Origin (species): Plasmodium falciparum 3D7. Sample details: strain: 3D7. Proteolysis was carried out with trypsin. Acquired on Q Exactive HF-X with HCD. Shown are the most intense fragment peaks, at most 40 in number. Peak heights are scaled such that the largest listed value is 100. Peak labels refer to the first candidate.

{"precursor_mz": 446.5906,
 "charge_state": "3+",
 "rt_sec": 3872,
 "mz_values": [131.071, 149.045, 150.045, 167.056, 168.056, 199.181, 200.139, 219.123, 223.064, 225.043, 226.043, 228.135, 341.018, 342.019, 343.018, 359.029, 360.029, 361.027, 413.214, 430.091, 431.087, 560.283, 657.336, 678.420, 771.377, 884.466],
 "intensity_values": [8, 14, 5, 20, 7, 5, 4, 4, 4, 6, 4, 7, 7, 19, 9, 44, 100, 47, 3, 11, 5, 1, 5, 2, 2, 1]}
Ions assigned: 200.139 a2, 228.135 b2, 413.214 y3, 560.283 y4, 657.336 y5, 771.377 y6, 884.466 y7
Candidate: LNLLINPFHEK
Certainty: fairly high
Also possible: none
PTMs: none; Molecular formula: C63H100N16O16; Theoretical neutral mass: 1336.7503 Da; Mass error: -0.3 ppm; Matched intensity: 7%; Bonds covered: 6 of 10; Protein match: SNF2 helicase, putative (PF3D7_0624600, C6KT82); Order taken from the database: L1-N2, H9-K11